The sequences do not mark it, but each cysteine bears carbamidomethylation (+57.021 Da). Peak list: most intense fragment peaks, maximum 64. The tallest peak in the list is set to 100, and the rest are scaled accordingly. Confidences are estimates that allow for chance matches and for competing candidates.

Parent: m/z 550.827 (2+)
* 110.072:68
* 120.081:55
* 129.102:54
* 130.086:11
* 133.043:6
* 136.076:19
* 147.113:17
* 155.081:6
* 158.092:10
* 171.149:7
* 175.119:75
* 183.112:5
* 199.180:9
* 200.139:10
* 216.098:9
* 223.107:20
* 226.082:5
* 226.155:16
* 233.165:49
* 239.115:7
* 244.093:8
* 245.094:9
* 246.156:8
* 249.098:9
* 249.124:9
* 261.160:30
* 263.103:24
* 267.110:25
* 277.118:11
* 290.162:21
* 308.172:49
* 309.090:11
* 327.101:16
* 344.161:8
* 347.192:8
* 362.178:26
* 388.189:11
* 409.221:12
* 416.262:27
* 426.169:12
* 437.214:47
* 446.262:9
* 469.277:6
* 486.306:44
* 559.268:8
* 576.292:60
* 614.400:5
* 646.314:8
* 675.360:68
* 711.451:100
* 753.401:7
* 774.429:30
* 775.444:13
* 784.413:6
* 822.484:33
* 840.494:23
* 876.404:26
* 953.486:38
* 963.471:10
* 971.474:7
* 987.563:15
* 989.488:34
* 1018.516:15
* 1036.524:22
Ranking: {"IFEPKPTLR": "low", "IFEPKPTIR": "low"}
Mass alone cannot separate the I and L versions.
Interpreted peaks under the best match:
ion	m/z
y_6	711.451
y_1	175.119
F immonium	120.081
a_2	233.165
y_4	486.306
y_7-H2O	822.484
b_2	261.160
y_7	840.494
y_8	987.563
y_1-NH3	158.092
y_4-NH3	469.277
y_5	614.400

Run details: Species in the dataset: Spodoptera frugiperda and Trichoplusia ni. Conditions of this sample: strain: Sf21; material: cells; extract: tryptic peptides, high pH reversed-phase prefractionated; method: MaxQuant Andromeda peak list, HCD FTMS. Peptides were generated by digestion with trypsin. Where isotope peaks gave a fragment's charge, it was converted to its singly charged m/z.